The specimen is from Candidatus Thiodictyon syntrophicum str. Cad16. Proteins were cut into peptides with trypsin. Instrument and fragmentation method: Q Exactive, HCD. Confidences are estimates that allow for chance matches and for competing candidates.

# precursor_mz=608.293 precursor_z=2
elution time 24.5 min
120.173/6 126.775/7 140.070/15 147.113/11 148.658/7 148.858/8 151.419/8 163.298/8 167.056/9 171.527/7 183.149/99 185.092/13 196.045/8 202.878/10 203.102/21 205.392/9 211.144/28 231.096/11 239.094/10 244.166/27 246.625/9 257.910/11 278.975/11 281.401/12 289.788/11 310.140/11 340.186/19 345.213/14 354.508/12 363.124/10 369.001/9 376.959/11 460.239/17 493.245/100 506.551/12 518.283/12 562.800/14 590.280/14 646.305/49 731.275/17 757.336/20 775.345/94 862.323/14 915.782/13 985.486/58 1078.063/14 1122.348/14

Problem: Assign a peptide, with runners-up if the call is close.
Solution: ETPIEGEDTPK - 0.99

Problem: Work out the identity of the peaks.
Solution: 147.113: y1 +K; 244.166: y2 +P; 345.213: y3 +T; 460.239: y4 +D; 646.305: y6 +GE; 775.345: y7 +E; 985.486: y9 +PI; 493.245: y9 2+; 231.096: b2 +ET; 757.336: y7-H2O; 310.140: b3-H2O; 203.102: a2; 183.149: internal-PI-CO; 211.144: internal-PI; 340.186: internal-PIE

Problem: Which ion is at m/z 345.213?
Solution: m/z 345.213 represents y3, namely the last 3 residues (TPK), charge 1+.

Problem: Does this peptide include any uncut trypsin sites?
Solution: The peptide contains none.

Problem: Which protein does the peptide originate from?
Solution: ATP-binding protein (THSYN_00940, A0A2K8U262), residues 458 to 468.

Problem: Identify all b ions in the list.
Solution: b2.